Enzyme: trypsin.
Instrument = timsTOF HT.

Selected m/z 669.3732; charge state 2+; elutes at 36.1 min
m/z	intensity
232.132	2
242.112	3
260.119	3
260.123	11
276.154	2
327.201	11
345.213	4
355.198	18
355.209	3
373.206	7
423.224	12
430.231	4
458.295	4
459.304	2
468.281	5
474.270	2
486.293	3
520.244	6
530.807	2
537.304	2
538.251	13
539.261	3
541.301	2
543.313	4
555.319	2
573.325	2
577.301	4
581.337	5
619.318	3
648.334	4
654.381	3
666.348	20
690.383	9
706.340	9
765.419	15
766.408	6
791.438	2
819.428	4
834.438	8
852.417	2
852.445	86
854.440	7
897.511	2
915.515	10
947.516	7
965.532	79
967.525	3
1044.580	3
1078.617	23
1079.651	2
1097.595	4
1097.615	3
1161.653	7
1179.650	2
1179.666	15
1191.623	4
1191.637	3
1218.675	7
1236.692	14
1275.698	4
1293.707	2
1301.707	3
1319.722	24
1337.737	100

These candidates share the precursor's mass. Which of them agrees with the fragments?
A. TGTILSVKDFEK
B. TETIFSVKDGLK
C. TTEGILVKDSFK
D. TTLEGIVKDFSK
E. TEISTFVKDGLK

It's A: TGTILSVKDFEK.

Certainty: high, 99%
Labelled peaks: {"232.132": "a3", "242.112": "b3-18", "260.123": "b3", "276.154": "y2", "345.213": "a4", "355.198": "b4-18", "373.206": "b4", "423.224": "y3", "430.231": "SVKD internal", "458.295": "a5", "468.281": "b5-18", "474.270": "y8-18^2", "486.293": "b5", "520.244": "y4-18", "530.807": "y9-18^2", "538.251": "y4", "555.319": "b6-18", "573.325": "b6", "581.337": "y10-18^2", "648.334": "y5-18", "654.381": "b7-18", "666.348": "y5", "765.419": "y6", "834.438": "y7-18", "852.445": "y7", "897.511": "b9-18", "915.515": "b9", "947.516": "y8-18", "965.532": "y8", "1044.580": "b10-18", "1078.617": "y9", "1161.653": "y10-18", "1179.666": "y10", "1191.623": "b11", "1218.675": "y11-18", "1236.692": "y11", "1337.737": "p"}